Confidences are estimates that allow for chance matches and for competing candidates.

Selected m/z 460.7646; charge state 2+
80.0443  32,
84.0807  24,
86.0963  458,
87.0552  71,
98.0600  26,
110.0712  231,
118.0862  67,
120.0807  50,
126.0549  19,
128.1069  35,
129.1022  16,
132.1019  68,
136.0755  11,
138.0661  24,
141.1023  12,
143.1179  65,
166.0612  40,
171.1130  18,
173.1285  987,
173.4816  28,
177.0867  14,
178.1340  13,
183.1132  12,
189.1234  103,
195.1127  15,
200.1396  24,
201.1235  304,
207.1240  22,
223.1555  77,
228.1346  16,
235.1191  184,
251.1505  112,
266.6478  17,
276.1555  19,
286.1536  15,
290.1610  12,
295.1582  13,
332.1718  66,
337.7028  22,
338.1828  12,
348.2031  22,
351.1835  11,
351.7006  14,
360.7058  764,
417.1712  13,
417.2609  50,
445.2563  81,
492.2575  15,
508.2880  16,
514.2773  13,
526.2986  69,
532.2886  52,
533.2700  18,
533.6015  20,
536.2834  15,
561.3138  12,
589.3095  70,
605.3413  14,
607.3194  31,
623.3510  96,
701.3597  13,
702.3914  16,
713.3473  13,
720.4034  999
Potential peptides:
1) SLPPHLSGI: 99%
Explained intensity: 85% | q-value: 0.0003 | Source protein: Tetratricopeptide repeat protein 14 (TTC14, Q96N46) | Protein positions: 211-219 | Protein's organism: Homo sapiens | Measured neutral mass: 919.515 Da
What each peak is:
Imm-L/I	86.0963
Imm-H	110.0712
y1	132.1019
y2-H2O	171.1130
a2	173.1285
b2-H2O	183.1132
y2	189.1234
internal PP	195.1127
b2	201.1235
internal PH-CO	207.1240
internal HL-CO	223.1555
internal PH	235.1191
internal HL	251.1505
b5++	266.6478
y3	276.1555
internal PPH	332.1718
internal HLS	338.1828
internal PHL	348.2031
y7-H2O++	351.7006
y7++	360.7058
internal LPPH	445.2563
internal PHLSG	492.2575
y5-H2O	508.2880
b5-H2O	514.2773
y5	526.2986
b5	532.2886
internal PPHLSG	589.3095
y6-H2O	605.3413
y6	623.3510
y7-H2O	702.3914
y7	720.4034

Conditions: The analysed material came from Homo sapiens. Experimental condition: run type: fraction series; strain: SK-N-MC expressing HLA-A*02:01; material: cells; health: Ewing sarcoma; treatment: interferon gamma; dose: 100 IU/mL; time: 24 h; extract: HLA class I peptides (bb7.2 immunoprecipitation); fraction: 4. The workflow contained no protease digestion step. Measured on Orbitrap Fusion (HCD).